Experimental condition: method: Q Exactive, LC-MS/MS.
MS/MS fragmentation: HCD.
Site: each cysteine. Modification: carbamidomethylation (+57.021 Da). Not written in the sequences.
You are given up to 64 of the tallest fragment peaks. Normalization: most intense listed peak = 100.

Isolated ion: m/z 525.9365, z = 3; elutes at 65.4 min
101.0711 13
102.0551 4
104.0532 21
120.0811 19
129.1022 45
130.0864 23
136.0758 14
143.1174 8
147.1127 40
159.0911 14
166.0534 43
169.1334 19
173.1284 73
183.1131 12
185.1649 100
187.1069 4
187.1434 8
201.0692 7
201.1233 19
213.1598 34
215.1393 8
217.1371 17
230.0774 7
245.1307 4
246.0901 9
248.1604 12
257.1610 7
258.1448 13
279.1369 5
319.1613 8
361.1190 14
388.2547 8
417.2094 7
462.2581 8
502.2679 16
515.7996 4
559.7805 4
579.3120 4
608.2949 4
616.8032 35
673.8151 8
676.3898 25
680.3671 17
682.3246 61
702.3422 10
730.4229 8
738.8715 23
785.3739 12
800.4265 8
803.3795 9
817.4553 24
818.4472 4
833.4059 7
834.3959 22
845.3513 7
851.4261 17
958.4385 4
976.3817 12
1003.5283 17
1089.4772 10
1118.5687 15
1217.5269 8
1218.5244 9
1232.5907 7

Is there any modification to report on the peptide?
Negative.

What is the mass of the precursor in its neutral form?
1574.788 Da; that is (m/z − 1.00728) times 3.

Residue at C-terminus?
K, that is, lysine.

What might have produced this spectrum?
VLMNDWSARDIQK (confident, 99%)

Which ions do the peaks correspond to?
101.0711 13 immonium Q
102.0551 4 n/a
104.0532 21 immonium M
120.0811 19 n/a
129.1022 45 y1-H2O
130.0864 23 y1-NH3
136.0758 14 n/a
143.1174 8 n/a
147.1127 40 y1
159.0911 14 immonium W
166.0534 43 n/a
169.1334 19 n/a
173.1284 73 n/a
183.1131 12 n/a
185.1649 100 a2
187.1069 4 n/a
187.1434 8 n/a
201.0692 7 n/a
201.1233 19 n/a
213.1598 34 b2
215.1393 8 n/a
217.1371 17 LM-CO internal
230.0774 7 ND internal
245.1307 4 LM internal
246.0901 9 MN internal
248.1604 12 n/a
257.1610 7 y2-H2O
258.1448 13 y2-NH3
279.1369 5 n/a
319.1613 8 n/a
361.1190 14 MND internal
388.2547 8 y3
417.2094 7 n/a
462.2581 8 n/a
502.2679 16 y8²⁺
515.7996 4 n/a
559.7805 4 y9²⁺
579.3120 4 n/a
608.2949 4 y10-NH3²⁺
616.8032 35 y10²⁺
673.8151 8 y11-NH3²⁺
676.3898 25 n/a
680.3671 17 n/a
682.3246 61 y11²⁺
702.3422 10 n/a
730.4229 8 y6
738.8715 23 y12²⁺
785.3739 12 n/a
800.4265 8 y7-NH3
803.3795 9 n/a
817.4553 24 y7
818.4472 4 n/a
833.4059 7 n/a
834.3959 22 n/a
845.3513 7 n/a
851.4261 17 n/a
958.4385 4 n/a
976.3817 12 n/a
1003.5283 17 y8
1089.4772 10 n/a
1118.5687 15 y9
1217.5269 8 n/a
1218.5244 9 n/a
1232.5907 7 y10